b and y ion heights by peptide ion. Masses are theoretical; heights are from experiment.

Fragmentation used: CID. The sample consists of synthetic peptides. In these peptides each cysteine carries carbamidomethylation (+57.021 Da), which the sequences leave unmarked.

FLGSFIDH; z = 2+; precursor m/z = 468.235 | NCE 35
261.16	320	b2
318.18	20	b3
384.19	30	y3
394.70	10	y7²⁺
405.21	20	b4
531.26	60	y4
618.29	40	y5
675.31	999	y6
788.39	30	y7

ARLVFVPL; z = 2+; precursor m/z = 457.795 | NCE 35
229.15	769	y2
328.22	50	y3
392.25	130	b7²⁺
440.30	40	b4
475.29	10	y4
587.37	50	b5
686.43	999	b6
687.44	370	y6

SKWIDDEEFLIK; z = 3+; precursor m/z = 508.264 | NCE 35
147.11	130	y1
187.14	43	y3²⁺
201.61	130	b3²⁺
216.13	261	b2
260.20	391	y2
315.67	261	b5²⁺
325.20	87	y5²⁺
373.28	478	y3
389.72	130	y6²⁺
402.21	348	b3
437.70	999	b7²⁺
447.23	434	y7²⁺
502.22	130	b8²⁺
515.30	304	b4
520.35	565	y4
561.29	217	y9²⁺
575.76	261	b9²⁺
630.32	348	b5
632.30	652	b10²⁺
649.39	999	y5
654.33	695	y10²⁺
688.84	348	b11²⁺
718.38	174	y11²⁺
745.35	174	b6
778.43	261	y6
874.39	87	b7
893.46	174	y7
1263.59	43	b10

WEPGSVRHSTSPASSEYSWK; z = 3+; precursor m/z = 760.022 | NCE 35
316.13	60	b2
527.75	20	y9²⁺
583.29	20	y4
612.79	20	b11²⁺
696.84	20	b13²⁺
861.42	10	y15²⁺
886.39	10	y7
904.93	10	y16²⁺
933.44	40	y17²⁺
973.44	60	b18²⁺
981.97	999	y18²⁺
1046.49	10	y19²⁺
1054.48	30	y9

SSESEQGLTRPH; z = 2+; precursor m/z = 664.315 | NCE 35
253.13	270	y2
304.11	30	b3
391.15	60	b4
404.72	50	y7²⁺
409.23	270	y3
469.25	10	y8²⁺
510.28	699	y4
512.76	350	y9²⁺
520.19	70	b5
538.25	50	b10²⁺
577.28	200	y10²⁺
586.78	90	b11²⁺
620.80	100	y11²⁺
623.36	240	y5
648.25	90	b6
680.38	809	y6
705.27	40	b7
808.44	539	y7
818.35	90	b8
919.40	100	b9
937.48	150	y8
1024.52	180	y9
1075.50	999	b10
1153.56	30	y10
1172.55	140	b11

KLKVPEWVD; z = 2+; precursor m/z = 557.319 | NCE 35
233.11	60	y2
242.19	20	b2
370.28	40	b3
419.19	80	y3
436.73	20	y7²⁺
441.27	150	b7²⁺
469.35	330	b4
490.80	999	b8²⁺
493.27	50	y8²⁺
548.24	300	y4
645.29	200	y5
695.45	110	b6
744.36	60	y6
872.45	70	y7
881.52	140	b7
980.59	20	b8
985.54	120	y8

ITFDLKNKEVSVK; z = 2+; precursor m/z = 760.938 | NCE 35
215.14	20	b2
246.18	70	y2
333.21	210	y3
345.21	30	y6²⁺
362.21	20	b3
402.23	10	y7²⁺
432.28	410	y4
466.28	40	y8²⁺
477.23	360	b4
480.78	10	b8²⁺
522.82	569	y9²⁺
545.30	110	b9²⁺
561.32	210	y5
580.34	320	y10²⁺
590.32	180	b5
594.83	120	b10²⁺
638.35	130	b11²⁺
653.87	999	y11²⁺
687.89	390	b12²⁺
689.42	220	y6
704.40	959	y12²⁺
718.41	130	b6
803.46	819	y7
832.46	120	b7
931.56	809	y8
960.55	120	b8
1044.64	539	y9
1089.59	230	b9
1159.67	250	y10
1188.66	370	b10
1275.69	160	b11
1306.74	180	y11
1374.76	220	b12
1407.78	20	y12

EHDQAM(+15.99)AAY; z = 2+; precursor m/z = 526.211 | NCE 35
182.08	270	y1
253.12	80	y2
324.16	50	y3
382.14	10	b3
400.16	160	b7²⁺
435.67	999	b8²⁺
471.19	40	y4
510.19	20	b4
581.23	40	b5
728.27	90	b6
799.30	110	b7
870.34	559	b8

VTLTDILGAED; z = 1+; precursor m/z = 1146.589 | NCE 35
415.26	20	b4
504.23	90	y5
530.28	20	b5
617.31	80	y6
643.37	180	b6
732.34	40	y7
756.45	320	b7
813.47	180	b8
833.39	40	y8
884.51	839	b9
946.47	90	y9
1013.55	999	b10

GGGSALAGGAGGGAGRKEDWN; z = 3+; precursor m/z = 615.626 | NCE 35
259.10	20	b4
330.14	70	b5
443.22	120	b6
488.24	10	y8²⁺
514.26	230	b7
516.75	20	y9²⁺
545.26	70	y10²⁺
563.21	10	y4
571.28	140	b8
573.77	100	y11²⁺
577.79	80	b16²⁺
637.80	270	y13²⁺
666.31	839	y14²⁺
699.34	40	b10
701.83	919	y15²⁺
756.36	20	b11
758.37	999	y16²⁺
763.87	20	b19²⁺
793.89	410	y17²⁺
813.38	20	b12
837.40	60	y18²⁺
847.41	20	y6
856.91	120	b20²⁺
865.91	70	y19²⁺